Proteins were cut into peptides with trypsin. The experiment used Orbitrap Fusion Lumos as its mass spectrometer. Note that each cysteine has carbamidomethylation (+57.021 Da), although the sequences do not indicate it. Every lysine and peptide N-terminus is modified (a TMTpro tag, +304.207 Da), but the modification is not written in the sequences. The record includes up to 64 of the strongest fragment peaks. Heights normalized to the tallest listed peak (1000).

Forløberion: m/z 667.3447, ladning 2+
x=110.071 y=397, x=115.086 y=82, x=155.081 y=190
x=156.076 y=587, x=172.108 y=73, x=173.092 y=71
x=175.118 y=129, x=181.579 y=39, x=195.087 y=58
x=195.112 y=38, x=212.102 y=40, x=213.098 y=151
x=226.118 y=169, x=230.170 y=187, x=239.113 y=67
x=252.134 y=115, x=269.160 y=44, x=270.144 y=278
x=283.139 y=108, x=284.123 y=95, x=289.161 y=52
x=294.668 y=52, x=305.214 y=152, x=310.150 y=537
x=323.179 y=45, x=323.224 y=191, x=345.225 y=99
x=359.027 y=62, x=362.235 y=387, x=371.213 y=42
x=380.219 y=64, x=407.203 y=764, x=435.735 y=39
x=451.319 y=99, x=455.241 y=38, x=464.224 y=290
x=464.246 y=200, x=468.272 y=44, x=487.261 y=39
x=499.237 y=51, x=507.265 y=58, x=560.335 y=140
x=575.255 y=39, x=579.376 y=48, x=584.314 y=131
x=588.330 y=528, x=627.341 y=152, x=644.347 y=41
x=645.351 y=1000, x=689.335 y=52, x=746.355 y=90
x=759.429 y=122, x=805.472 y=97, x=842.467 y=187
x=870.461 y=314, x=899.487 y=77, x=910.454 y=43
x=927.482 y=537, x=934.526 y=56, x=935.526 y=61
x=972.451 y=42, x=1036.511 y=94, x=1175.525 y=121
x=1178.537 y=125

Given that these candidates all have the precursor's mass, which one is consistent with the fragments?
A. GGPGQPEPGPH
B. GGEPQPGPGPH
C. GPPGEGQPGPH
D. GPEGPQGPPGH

Candidate D, GPEGPQGPPGH. Series b and y, matched ions: 6 for A, 10 for B, 6 for C and 13 for D.

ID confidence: high, 99%
Peaks accounted for: Imm-H = 110.071, internal GP = 155.081, y1 = 156.076, y2-H2O = 195.087, internal PP = 195.112, y2 = 213.098, internal PQ = 226.118, internal GPP = 252.134, internal GPQ = 283.139, internal PEG = 284.123, whole tag = 305.214, y3 = 310.150, b1 = 362.235, y4 = 407.203, y5 = 464.224, a3 = 560.335, y6-NH3 = 575.255, b3 = 588.330, b4-H2O = 627.341, b4 = 645.351, y7 = 689.335, y8 = 746.355, a6 = 842.467, b6 = 870.461, a7 = 899.487, b7-NH3 = 910.454, b7 = 927.482, y10 = 972.451